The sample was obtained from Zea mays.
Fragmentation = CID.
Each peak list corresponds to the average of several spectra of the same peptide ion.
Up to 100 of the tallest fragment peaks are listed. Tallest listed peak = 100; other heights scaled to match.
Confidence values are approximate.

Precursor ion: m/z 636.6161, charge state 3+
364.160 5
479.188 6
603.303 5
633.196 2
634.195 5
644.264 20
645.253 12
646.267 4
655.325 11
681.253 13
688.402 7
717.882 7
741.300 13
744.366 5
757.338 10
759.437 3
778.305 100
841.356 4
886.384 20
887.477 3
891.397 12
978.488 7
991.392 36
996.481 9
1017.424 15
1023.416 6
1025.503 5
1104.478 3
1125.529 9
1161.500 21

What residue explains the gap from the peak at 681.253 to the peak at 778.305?
The match is proline (P): gap 97.052, residue mass 97.053.

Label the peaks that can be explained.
[(364.160, "y3"), (479.188, "y4"), (644.264, "b6"), (655.325, "int(PTDVLE)"), (681.253, "y5"), (757.338, "b7"), (778.305, "y6"), (886.384, "b8"), (891.397, "y7"), (1017.424, "b9")]

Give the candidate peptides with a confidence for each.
{"AC(+57.02)PTDVLEMIPW(+15.99)DGC(+57.02)K": "near certain"}

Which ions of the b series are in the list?
b6, b7, b8 and b9.

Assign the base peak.
That peak, m/z 778.305, is y6: the last 6 residues (PWDGCK), charge 1+.

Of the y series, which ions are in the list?
y3, y4, y5, y6 and y7.

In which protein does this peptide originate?
Photosystem I iron-sulfur center (psaC, P11601), residues 20 to 35.